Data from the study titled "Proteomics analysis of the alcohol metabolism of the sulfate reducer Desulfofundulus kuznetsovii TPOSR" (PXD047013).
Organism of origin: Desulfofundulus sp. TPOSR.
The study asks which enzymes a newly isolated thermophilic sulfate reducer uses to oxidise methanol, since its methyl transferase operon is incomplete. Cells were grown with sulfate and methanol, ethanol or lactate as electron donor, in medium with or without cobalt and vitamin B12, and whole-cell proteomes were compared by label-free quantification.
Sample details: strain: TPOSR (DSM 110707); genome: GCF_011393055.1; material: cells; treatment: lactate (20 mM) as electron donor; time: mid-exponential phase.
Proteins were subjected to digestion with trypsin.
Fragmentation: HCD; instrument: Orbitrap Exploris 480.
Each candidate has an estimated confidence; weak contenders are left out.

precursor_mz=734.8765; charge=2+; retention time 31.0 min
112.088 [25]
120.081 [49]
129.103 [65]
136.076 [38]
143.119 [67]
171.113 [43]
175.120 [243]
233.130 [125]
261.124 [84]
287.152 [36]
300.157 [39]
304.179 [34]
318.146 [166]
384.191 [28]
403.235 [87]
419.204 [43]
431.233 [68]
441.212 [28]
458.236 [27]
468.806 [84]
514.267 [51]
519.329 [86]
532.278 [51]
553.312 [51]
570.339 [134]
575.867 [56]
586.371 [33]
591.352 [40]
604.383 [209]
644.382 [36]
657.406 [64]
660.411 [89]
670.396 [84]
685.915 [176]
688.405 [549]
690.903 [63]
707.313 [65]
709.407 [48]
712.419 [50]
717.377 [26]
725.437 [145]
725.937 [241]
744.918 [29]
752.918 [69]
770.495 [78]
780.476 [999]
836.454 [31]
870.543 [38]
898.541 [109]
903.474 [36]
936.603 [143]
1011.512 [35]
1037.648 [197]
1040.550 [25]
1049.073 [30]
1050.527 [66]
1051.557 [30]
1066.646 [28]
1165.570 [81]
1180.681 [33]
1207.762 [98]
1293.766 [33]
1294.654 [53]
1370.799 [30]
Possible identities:
* FRDFGQLFGPER (confidence 90%)
Monoisotopic mass: 1467.7259 Da
Error: +8.5 ppm
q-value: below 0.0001
Peak assignments: [(112.088, "immonium R-NH3"), (120.081, "immonium F"), (175.120, "y1+"), (287.152, "b2-NH3+"), (304.179, "b2+"), (384.191, "y3-NH3+"), (419.204, "b3+"), (441.212, "y4-NH3+"), (458.236, "y4+"), (903.474, "y8+"), (1011.512, "b8+"), (1050.527, "y9+"), (1165.570, "b10+")]